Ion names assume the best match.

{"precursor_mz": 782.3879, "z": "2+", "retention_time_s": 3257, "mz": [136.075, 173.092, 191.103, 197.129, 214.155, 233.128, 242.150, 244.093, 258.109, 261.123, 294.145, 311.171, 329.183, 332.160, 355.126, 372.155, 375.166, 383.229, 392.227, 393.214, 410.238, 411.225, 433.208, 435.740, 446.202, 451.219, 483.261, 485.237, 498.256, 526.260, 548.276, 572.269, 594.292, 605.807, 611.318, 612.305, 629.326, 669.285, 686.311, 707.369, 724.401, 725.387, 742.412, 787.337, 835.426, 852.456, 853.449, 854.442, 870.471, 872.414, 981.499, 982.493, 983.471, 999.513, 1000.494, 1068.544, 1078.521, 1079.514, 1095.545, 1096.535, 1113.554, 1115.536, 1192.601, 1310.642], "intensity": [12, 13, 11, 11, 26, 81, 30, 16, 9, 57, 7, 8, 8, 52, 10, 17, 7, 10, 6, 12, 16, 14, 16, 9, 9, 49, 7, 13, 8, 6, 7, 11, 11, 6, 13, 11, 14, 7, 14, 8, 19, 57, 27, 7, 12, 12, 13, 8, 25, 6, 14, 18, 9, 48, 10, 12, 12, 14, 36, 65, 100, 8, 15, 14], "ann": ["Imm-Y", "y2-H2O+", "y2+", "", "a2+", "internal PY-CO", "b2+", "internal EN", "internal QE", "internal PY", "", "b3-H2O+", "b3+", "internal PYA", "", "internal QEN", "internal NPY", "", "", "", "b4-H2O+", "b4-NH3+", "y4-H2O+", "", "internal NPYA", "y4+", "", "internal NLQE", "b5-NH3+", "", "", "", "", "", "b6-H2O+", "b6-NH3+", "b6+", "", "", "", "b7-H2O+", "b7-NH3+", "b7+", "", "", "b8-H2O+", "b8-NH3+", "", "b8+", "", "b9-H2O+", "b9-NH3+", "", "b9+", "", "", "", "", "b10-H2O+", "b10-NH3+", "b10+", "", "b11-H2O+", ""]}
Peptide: QLSVSNLQENPYAT
Estimated probability: 99%
Other contenders: none
Modified residues: none
Elemental formula: C67H106N18O25
Error: +2.3 ppm
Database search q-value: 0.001
Protein match: Protein CREG1 (CREG1, O75629)
Location: 111-124
Organism: Homo sapiens
Order taken from the database: Q1-L2, V4-N6, P11-Y12, A13-T14

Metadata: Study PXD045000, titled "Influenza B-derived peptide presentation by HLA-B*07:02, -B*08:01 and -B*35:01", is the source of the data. The sample comes from Homo sapiens. Sample details: strain: C1R.B*07:02; material: B-lymphoblastoid cells; genotype: transfected with HLA-B*07:02; treatment: uninfected; extract: HLA class I peptides immunopurified with W6/32 antibody; fraction: pool 5. The analysis was done without digesting the sample with a protease. The mass spectrometer was Q Exactive.